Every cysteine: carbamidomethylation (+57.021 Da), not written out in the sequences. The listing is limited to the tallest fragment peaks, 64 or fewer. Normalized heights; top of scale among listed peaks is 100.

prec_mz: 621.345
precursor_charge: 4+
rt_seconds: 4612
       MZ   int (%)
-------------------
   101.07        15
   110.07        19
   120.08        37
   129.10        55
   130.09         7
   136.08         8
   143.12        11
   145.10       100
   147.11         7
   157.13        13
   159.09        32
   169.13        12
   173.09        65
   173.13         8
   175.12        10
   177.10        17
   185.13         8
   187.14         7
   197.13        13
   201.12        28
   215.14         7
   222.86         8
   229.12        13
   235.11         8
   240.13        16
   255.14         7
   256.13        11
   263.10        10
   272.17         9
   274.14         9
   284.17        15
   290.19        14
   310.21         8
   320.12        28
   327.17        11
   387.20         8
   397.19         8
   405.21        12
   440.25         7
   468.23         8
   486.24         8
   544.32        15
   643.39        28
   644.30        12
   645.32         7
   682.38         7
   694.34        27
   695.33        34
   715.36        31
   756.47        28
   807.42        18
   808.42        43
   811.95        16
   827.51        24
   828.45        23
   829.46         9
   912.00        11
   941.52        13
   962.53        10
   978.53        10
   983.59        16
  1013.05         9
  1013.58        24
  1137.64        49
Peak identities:
| m/z | ion |
|---|---|
| 147.11 | y1 +K |
| 284.17 | y2 +H |
| 715.36 | y6 |
| 828.45 | y7 +I |
| 941.52 | y8 +I |
| 1137.64 | y10 +PV |
| 811.95 | y14²⁺ |
| 912.00 | y16²⁺ +SI |
| 962.53 | y17²⁺ +T |
| 1013.05 | y18²⁺ +T |
| 173.09 | b2 +TA |
| 274.14 | b3 +T |
| 129.10 | y1-H2O |
| 130.09 | y1-NH3 |
| 256.13 | b3-H2O |
| 327.17 | b4-H2O |
| 440.25 | b5-H2O |
| 145.10 | a2 |
| 310.21 | internal PVI |
| 110.07 | imm H |
Sequences that fit:
1) TATALTTSILDEKPVIIASCLHK (very strong)
Modified residues: only the fixed ones
Theoretical neutral mass: 2481.3513 Da
Source protein: ATP-binding cassette sub-family A member 6 (ABCA6, Q8N139)
Observed mass: 2481.351 Da
Order not shown by the fragments: T1-A2, A4-L5, S8-I9, L10-K13, P14-V15, A18-L21

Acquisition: Organism(s): Homo sapiens. Experimental condition: material: liver tissue; method: LC-MS/MS, Q Exactive HF. The sample was digested using trypsin. The spectra were recorded with HCD fragmentation.